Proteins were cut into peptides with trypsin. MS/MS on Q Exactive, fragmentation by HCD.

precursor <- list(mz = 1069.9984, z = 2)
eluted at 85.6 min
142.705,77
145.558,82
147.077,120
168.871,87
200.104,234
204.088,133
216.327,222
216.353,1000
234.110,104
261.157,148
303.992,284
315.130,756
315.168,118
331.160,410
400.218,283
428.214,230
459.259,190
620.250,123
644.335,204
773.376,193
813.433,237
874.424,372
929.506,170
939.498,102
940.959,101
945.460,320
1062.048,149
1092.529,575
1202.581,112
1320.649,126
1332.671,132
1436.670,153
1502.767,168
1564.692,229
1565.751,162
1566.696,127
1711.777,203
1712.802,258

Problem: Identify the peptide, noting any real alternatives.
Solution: AQDIFEDDIFATEANKPSQ [99%]

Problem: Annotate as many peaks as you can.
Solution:
y(1) 147.077
b(2) 200.104
y(2) 234.110
IF internal 261.157
b(3) 315.130
y(3) 331.160
a(4) 400.218
b(4) 428.214
y(4) 459.259
y(6) 644.335
y(7) 773.376
y(8) 874.424
y(9) 945.460
y(10) 1092.529
y(12) 1320.649
y(14) 1564.692
b(14) 1566.696
y(15) 1711.777

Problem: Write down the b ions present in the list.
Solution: b2, b3, b4 and b14.

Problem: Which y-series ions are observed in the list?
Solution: y1, y2, y3, y4, y6, y7, y8, y9, y10, y12, y14 and y15.